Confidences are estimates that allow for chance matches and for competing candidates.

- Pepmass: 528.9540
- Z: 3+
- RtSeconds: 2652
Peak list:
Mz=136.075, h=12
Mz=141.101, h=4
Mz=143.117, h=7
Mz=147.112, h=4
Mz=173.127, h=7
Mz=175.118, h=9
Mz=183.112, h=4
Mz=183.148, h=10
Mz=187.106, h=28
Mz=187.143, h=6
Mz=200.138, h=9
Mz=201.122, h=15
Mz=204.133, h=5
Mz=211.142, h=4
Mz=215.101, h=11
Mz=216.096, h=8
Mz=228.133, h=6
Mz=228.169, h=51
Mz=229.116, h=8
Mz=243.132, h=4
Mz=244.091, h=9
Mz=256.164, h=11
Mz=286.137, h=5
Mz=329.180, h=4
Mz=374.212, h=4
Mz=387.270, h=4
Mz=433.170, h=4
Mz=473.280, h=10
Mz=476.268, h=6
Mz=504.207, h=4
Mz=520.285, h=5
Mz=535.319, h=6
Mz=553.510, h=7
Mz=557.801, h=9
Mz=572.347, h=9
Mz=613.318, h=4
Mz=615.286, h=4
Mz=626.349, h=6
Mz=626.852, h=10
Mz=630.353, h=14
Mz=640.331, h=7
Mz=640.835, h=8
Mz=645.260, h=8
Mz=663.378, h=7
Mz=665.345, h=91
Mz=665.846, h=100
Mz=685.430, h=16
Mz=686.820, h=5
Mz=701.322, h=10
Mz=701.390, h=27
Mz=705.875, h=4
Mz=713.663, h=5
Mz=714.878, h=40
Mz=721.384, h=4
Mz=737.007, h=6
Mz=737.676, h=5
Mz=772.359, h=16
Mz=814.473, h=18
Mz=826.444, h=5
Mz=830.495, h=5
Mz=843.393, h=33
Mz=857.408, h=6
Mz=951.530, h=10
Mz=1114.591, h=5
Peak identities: y1 +R (175.118); y3 +QA (374.212); y4 +V (473.280); y5 +V (572.347); y6 +L (685.430); y7 +E (814.473); y8 +H (951.530); y8^2+ (476.268); y9 +Y (1114.591); y9^2+ (557.801); y11^2+ +SQ (665.345); y12^2+ +V (714.878); b2 +(cam)-VV (256.164); b12^2+ (705.875); y10-NH3^2+ (613.318); a2 (228.169); Imm-Y (136.075); y11^2+ M+1 (665.846)
Assignment: (cam)-VVSQYHELVVQAR
Confidence: moderate

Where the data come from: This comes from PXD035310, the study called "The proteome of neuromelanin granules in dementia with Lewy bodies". Sample source (organism): Homo sapiens. The proteins had been digested by trypsin. Instrument: Orbitrap Fusion Lumos, HCD.